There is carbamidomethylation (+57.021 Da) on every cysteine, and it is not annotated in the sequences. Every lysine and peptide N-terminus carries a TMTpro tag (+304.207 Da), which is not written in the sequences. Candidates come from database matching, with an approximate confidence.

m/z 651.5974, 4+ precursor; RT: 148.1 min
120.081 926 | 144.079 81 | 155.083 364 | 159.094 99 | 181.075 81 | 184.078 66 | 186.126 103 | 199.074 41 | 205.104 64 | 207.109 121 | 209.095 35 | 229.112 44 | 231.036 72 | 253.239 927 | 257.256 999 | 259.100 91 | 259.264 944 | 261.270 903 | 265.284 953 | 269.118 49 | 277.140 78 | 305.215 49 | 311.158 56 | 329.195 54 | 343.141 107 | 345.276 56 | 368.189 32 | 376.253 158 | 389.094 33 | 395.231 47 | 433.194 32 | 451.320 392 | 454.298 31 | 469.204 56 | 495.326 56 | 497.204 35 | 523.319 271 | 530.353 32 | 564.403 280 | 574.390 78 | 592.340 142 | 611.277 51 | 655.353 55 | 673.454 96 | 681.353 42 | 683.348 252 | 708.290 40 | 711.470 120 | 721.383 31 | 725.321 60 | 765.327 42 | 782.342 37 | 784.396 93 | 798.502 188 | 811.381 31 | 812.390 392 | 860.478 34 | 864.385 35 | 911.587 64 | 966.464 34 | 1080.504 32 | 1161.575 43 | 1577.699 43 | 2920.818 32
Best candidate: AFCEPGNVENNGVLSFIK
Assignment confidence: 99%
Mods: only the fixed ones; Precursor mass error: -4.1 ppm; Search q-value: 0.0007; Measured neutral mass: 2602.360 Da; Residues whose order the peaks leave open: P5-G6, V8-V13
Interpreted peaks: 451.320 y1, 564.403 y2, 711.470 y3, 798.502 y4, 911.587 y5, 376.253 b1, 523.319 b2, 683.348 b3, 812.390 b4, 966.464 b6, 1080.504 b7, 1161.575 b8-H2O, 495.326 a2, 655.353 a3, 784.396 a4, 368.189 internal PGNV, 611.277 internal PGNVEN, 120.081 F immonium, 305.215 cleaved tag

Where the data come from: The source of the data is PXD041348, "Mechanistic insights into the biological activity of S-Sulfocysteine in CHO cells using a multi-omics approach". Species: Cricetulus griseus. Recorded for this sample: run type: fraction series; strain: CHO-K1 GS; material: cells; extract: tryptic peptides, high pH reversed-phase fraction; fraction: fraction 3. The digestion used trypsin. What were the spectra measured on? timsTOF Pro.